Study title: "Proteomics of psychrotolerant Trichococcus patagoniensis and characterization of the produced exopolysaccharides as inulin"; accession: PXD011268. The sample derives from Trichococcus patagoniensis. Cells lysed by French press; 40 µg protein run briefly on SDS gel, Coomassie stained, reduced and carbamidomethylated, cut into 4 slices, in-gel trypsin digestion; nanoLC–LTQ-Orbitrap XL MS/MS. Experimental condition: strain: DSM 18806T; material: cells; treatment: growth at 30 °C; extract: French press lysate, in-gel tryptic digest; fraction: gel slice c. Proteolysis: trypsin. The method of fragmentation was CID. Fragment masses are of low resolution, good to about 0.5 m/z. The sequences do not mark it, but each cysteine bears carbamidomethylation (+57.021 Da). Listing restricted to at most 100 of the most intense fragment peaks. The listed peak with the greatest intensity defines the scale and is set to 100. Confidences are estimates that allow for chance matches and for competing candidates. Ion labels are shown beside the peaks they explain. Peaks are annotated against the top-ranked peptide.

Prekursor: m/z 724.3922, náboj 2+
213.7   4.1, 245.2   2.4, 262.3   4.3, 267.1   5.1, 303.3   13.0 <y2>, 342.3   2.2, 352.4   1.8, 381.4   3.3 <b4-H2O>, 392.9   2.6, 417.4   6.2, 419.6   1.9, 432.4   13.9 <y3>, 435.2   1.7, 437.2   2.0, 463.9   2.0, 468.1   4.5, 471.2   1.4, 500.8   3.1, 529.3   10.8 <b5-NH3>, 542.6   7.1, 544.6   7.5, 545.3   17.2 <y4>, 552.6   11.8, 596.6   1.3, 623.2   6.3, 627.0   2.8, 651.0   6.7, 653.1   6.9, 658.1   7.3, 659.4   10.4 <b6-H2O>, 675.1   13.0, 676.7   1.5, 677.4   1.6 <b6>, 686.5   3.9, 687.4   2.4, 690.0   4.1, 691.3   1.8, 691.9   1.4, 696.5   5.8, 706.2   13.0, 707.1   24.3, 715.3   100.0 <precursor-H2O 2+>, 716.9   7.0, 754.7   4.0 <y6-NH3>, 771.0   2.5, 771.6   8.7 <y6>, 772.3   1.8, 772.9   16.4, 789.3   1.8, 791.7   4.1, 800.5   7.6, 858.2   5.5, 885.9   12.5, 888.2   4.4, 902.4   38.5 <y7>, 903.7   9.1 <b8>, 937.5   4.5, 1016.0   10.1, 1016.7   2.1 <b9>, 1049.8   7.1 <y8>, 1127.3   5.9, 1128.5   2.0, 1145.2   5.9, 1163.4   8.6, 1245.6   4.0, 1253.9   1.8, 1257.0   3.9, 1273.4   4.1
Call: QGVNFMILLEQR (0.99)
PTMs: none; Calculated mass: 1446.7653 Da; Intensity explained: 45%; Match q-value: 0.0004; Protein match: Small ribosomal subunit protein uS4 (rpsD, A0A2T5IR70); Location: 83-94; Taxon: Trichococcus patagoniensis; Neutral mass: 1446.770 Da